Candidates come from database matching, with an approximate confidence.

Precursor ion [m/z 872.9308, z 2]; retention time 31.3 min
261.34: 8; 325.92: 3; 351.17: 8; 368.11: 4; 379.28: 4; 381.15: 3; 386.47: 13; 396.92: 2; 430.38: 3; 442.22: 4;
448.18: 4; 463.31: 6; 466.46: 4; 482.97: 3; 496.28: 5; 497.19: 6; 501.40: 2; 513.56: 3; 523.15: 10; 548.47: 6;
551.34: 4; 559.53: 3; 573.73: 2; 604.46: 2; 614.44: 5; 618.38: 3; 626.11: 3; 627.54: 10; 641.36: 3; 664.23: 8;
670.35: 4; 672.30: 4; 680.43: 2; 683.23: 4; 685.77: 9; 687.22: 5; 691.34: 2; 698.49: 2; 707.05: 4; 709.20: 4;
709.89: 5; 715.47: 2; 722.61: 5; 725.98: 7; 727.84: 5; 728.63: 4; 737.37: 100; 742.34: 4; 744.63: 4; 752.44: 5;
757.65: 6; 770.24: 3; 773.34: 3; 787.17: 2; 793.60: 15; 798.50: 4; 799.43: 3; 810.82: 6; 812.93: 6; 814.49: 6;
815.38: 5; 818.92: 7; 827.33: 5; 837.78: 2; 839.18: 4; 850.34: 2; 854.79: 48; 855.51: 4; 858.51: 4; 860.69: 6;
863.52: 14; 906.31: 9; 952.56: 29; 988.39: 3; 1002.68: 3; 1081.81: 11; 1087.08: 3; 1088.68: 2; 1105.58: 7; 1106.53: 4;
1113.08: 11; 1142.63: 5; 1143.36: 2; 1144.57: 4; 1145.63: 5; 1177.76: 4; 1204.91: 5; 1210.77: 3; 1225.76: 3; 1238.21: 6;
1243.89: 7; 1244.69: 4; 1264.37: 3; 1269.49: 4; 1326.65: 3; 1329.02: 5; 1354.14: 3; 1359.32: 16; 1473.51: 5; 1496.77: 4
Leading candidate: DGVPATVQAIEYDPNR
Confidence: near certain, 99%
Runners-up: nothing close
Modified residues: none
Precursor mass error: +2.4 ppm
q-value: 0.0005
Protein's organism: Anaerotignum neopropionicum
Precursor neutral mass: 1743.847 Da
Stretches of unproven order: D1-V3, P4-V7, Q8-A9, P14-R16
Fragment ions: y13++ 737.37, b10+ 952.56, y6+ 793.60, y3+ 386.47, b11+ 1081.81, b6-H2O+ 523.15, y7+ 906.31, y5+ 664.23, b4-H2O+ 351.17, y9+ 1105.58, y9+ iso1 1106.53, y4+ 501.40, y9-NH3+ 1088.68

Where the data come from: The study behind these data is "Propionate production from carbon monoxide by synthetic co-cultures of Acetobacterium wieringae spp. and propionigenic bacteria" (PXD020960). The study's record names Acetobacterium wieringae and Anaerotignum neopropionicum DSM 3847. Protease: trypsin. MS/MS on LTQ Orbitrap, fragmentation by CID. Fragment m/z values are accurate only to about 0.5.